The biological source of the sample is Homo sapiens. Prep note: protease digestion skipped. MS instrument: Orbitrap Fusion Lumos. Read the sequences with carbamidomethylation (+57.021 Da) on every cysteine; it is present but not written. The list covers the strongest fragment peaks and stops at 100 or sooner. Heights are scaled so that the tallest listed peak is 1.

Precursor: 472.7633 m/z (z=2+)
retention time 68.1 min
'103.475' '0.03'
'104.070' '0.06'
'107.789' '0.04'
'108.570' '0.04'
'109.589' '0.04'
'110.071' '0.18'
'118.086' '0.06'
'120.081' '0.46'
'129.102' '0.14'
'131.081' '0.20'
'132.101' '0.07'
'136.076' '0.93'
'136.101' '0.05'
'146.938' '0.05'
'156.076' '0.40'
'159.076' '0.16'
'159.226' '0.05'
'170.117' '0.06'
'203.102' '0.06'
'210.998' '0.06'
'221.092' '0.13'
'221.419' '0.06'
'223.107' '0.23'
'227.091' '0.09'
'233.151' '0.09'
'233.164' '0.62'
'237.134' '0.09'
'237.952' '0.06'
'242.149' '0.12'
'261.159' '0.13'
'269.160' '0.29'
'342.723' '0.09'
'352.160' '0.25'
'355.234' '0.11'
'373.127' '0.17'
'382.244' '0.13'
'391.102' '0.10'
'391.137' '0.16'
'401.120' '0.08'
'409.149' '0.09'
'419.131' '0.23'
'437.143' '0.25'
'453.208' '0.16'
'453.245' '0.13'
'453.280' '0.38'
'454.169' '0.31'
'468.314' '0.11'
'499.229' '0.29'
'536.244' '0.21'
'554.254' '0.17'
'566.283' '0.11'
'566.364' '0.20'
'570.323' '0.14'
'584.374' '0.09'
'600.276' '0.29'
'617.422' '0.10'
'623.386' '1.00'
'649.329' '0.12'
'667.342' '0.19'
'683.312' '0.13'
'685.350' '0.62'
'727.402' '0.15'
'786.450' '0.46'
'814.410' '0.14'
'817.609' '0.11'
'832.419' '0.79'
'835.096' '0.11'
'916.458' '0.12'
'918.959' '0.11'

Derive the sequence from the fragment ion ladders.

A precursor at m/z 472.7633 with charge 2+ means a neutral mass of 943.512 Da.

y series, read from the C-terminus, beginning at water plus a proton (19.018):
y1 156.076: +137.058 = H
y2 269.160: +113.084 = L/I
y3 382.244: +113.084 = L/I
y4 453.280: +71.036 = A
y5 566.364: +113.084 = L/I
y6 623.386: +57.022 = G
y7 786.450: +163.064 = Y
Beyond the last y ion, up to the whole peptide (MH+): 158.07 = a gap, perhaps A + S, or G + T

So far the sequence reads <158.07>YGLALLH, with masses in place of the unread parts. I and L are not distinguished.

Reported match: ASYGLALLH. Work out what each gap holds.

AS accounts for the 158.07 gap (calc. 158.069).
Its calculated mass is 943.513 Da, and the precursor gives 943.512.

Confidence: confident
Annotation: H immonium (110.071), a2 (131.081), Y immonium (136.076), y1 (156.076), b2 (159.076), int GLA (242.149), y2 (269.160), int GLAL (355.234), y3 (382.244), y4 (453.280), y5 (566.364), y6 (623.386), y7 (786.450)